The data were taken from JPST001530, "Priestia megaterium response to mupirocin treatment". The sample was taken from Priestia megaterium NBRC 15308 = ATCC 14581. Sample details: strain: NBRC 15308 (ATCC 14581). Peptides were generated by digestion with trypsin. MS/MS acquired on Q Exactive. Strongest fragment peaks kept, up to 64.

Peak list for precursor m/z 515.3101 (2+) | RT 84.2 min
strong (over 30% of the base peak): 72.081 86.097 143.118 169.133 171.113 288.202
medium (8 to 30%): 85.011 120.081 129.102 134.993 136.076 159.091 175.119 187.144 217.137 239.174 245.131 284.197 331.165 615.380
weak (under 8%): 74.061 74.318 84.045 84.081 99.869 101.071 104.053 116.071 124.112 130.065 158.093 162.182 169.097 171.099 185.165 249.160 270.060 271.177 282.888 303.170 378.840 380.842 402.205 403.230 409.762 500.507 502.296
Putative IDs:
1. AVLMIVDLR (prob. 0.99)
Modified residues: none
Precursor error: +0.4 ppm
Share of listed intensity explained: 69%
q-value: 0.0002
Protein: Probable GTP-binding protein EngB (ysxC, A0A0B6ANT0)
Taxon: Priestia megaterium
Neutral mass: 1028.606 Da
Peak identities: y1 (175.119), y2 (288.202), y3 (403.230), y4 (502.296), y5 (615.380), b2 (171.113), b3 (284.197), y1-17 (158.093), y2-17 (271.177), a2 (143.118), LM-28 internal (217.137), LM internal (245.131), Imm-V (72.081), Imm-L/I (86.097), Imm-M (104.053)